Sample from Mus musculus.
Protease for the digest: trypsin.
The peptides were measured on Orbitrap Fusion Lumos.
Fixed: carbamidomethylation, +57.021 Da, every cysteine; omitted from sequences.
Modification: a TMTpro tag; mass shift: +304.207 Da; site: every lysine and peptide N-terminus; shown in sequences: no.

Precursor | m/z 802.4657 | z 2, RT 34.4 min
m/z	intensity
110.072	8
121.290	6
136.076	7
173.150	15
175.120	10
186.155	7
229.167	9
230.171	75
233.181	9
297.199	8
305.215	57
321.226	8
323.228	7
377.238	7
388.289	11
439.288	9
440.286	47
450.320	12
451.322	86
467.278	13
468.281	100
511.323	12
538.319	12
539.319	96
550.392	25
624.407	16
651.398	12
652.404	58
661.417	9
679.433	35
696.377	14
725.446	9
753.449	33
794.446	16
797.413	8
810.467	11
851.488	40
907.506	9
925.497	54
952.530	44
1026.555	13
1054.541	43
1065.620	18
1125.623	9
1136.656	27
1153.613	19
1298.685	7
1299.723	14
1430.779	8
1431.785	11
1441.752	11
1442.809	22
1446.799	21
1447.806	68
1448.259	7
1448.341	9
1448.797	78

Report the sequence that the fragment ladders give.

The neutral mass calculated from the precursor m/z 802.4657 and charge 2+ is 1602.917 Da.

y ions read from the C-terminal end; the starting point is water plus a proton (19.018):
y1 451.322: +432.304 = K(+304.21)
y2 550.392: +99.070 = V
y3 679.433: +129.041 = E
y5 851.488: +172.055 = a gap, perhaps D + G
y6 952.530: +101.042 = T
y7 1065.620: +113.090 = L/I
y8 1136.656: +71.036 = A
Intact peptide (MH+) less the final y ion: 467.27 = Y with the terminal +304.21

Reading the b ions from the N-terminus, with a proton (1.007) as the start:
b1 468.281: +467.274 = Y with the terminal +304.21
b2 539.319: +71.038 = A
b3 652.404: +113.085 = L/I
b4 753.449: +101.045 = T
b5 810.467: +57.018 = G
b6 925.497: +115.030 = D
b7 1054.541: +129.044 = E
b8 1153.613: +99.072 = V
What is left from the last b ion to MH+ less water: 432.30 = K(+304.21)

The match is the peptide YALTGDEVK. Its calculated mass is 1602.911 Da. The ladders do not distinguish L from I.

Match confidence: confident
Peaks accounted for:
- y1, 451.32
- y2, 550.39
- y3, 679.43
- y5, 851.49
- y6, 952.53
- y7, 1065.62
- y8, 1136.66
- b1, 468.28
- b2, 539.32
- b3, 652.40
- b4, 753.45
- b5, 810.47
- b6, 925.50
- b7, 1054.54
- b8, 1153.61
- y3-18, 661.42
- a1, 440.29
- a2, 511.32
- a3, 624.41
- a8, 1125.62
- imm(Y), 136.08
- tag ion, 305.22